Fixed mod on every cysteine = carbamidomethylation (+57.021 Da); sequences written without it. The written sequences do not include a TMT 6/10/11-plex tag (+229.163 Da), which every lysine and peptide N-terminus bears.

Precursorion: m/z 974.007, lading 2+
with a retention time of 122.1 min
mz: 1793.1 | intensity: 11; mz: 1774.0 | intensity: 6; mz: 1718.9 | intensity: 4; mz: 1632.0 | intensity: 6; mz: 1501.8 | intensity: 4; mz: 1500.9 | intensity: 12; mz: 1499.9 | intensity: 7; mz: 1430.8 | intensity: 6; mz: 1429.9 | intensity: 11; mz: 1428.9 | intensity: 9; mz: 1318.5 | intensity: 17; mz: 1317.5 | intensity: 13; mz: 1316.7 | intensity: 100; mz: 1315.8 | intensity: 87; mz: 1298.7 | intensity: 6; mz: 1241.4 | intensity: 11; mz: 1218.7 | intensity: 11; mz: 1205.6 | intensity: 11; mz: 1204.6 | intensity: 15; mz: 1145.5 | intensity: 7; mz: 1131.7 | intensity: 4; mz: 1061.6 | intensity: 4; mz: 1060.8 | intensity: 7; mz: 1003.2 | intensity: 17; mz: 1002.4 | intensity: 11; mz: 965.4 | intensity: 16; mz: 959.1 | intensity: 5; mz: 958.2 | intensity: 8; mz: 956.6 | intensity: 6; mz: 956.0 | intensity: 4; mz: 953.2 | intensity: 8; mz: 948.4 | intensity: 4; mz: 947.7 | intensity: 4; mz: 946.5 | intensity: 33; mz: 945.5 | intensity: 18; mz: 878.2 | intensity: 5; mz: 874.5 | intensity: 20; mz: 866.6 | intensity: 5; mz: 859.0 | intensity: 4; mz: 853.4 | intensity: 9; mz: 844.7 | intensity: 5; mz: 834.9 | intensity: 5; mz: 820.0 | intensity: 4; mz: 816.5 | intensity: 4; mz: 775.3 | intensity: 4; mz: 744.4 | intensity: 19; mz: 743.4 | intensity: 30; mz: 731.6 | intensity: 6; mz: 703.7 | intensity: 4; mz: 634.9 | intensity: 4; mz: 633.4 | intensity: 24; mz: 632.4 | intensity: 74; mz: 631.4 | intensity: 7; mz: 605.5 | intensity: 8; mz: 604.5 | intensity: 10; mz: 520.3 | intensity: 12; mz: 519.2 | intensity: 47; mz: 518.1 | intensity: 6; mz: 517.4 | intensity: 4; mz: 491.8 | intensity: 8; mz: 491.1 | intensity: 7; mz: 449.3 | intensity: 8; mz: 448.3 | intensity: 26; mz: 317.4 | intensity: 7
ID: SMALPSADSDLLAAAER [0.99]
Modified residues: only the fixed ones
Matched intensity: 51%
Protein match: Linear gramicidin synthase subunit C (PAPYR_2616, A0ABQ8UQN4)
Location: 221-237
Observed mass: 1945.999 Da
Stretches of unproven order: A7-D8, S9-D10, A13-R17
Matched peaks: 517.4 y5+, 743.4 y7+ +LL, 945.5 y9+ +SD, 1131.7 y11+ +AD, 1218.7 y12+ +S, 1315.8 y13+ +P, 1428.9 y14+ +L, 1499.9 y15+ +A, 317.4 b1+ +S, 448.3 b2+ +M, 519.2 b3+ +A, 632.4 b4+ +L, 816.5 b6+ +PS, 1002.4 b8+ +AD, 1204.6 b10+ +SD, 1298.7 y13-NH3+, 491.1 a3+, 604.5 a4+, 449.3 b2+ isotope, 520.3 b3+ isotope, 633.4 b4+ isotope, 744.4 y7+ isotope, 1205.6 b10+ isotope

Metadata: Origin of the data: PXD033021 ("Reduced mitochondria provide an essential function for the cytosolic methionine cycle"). Derived from Paratrimastix pyriformis. Peptides were generated by digestion with trypsin. The instrument was Orbitrap Fusion, and the fragmentation method was CID. Low-resolution MS/MS; allow 0.5 m/z on fragment masses.